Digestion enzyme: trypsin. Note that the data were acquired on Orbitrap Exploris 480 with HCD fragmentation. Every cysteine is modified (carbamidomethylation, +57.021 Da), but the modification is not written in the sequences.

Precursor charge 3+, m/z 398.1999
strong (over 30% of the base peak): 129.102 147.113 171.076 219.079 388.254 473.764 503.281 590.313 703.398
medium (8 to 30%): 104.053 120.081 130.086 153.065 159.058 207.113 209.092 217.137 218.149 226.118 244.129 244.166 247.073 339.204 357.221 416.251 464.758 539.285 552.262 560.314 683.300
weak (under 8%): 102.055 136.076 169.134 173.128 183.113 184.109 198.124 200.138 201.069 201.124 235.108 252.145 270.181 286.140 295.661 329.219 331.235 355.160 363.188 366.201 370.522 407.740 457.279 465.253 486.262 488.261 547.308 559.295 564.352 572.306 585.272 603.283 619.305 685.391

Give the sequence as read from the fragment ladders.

Precursor m/z = 398.1999, charge = 3+, neutral mass = 1191.578 Da.

y-ion ladder, read starting at the C-terminus, from H2O plus a proton (19.018):
y1 147.113: +128.095 = K
y2 218.149: +71.036 = A
y3 331.235: +113.086 = L/I
y4 388.254: +57.019 = G
y5 503.281: +115.027 = maybe D
y6 590.313: +87.032 = S
y7 703.398: +113.085 = L/I
Beyond the last y ion, up to the whole peptide (MH+): 489.19 = a gap (residues unknown)

b series, N-terminal end first, starting from the mass of a proton (1.007):
b2 247.073: +246.066 = maybe D + M; order not shown
b(n) 603.283: +356.210 = a gap (residues unknown)

b 247.073 plus y 703.398 differs from the neutral mass plus two protons by 243.12 = maybe D + K, or R + S; order not shown

So far the sequence reads {246.066}{243.12}LS{115.027}GLAK, with masses in place of the unread parts. Any L could be I.

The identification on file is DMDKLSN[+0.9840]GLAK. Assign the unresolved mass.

DM weighs 246.067, for the gap of 246.066.
DK weighs 243.122, for the gap of 243.12.
N[+0.9840] weighs 115.027, for the gap of 115.027.
The whole peptide comes to 1191.581 Da, against 1191.578 measured.

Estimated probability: 99%
Matched peaks:
104.053: imm(M)
129.102: y1-H2O
130.086: y1-NH3
147.113: y1
200.138: y2-H2O
201.124: y2-NH3
218.149: y2
219.079: a2
244.129: DK internal
247.073: b2
252.145: y5++
286.140: N[+0.9840]GL internal
295.661: y6++
329.219: KLS internal
331.235: y3
388.254: y4
407.740: y8-NH3++
416.251: y8++
464.758: y9-H2O++
465.253: y9-NH3++
473.764: y9++
486.262: y5-NH3
503.281: y5
539.285: y10++
572.306: y6-H2O
585.272: b5-H2O
590.313: y6
603.283: b5
685.391: y7-H2O
703.398: y7